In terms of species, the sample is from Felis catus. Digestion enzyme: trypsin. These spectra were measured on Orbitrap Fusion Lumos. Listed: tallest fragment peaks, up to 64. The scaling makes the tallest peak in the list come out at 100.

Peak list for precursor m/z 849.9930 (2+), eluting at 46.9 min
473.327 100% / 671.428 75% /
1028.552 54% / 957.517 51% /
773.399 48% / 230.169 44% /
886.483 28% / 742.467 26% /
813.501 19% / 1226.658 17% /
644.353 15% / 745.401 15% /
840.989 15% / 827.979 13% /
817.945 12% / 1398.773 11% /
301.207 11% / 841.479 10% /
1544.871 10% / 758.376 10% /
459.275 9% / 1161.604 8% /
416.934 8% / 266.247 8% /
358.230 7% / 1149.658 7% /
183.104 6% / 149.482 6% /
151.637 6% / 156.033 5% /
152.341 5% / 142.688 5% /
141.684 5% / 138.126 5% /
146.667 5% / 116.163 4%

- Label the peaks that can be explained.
  473.327: y2, 671.428: y4, 742.467: y5, 813.501: y6, 1398.773: y12, 301.207: b1, 358.230: b2, 459.275: b3, 644.353: b5, 773.399: b6, 886.483: b7, 957.517: b8, 1028.552: b9, 1226.658: b11, 745.401: a6, 840.989: prec-H2O++, 841.479: prec-NH3++, 230.169: intact tag

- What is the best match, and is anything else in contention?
  [TMT6plex]-AGTANELAAPTPK[TMT6plex] 99%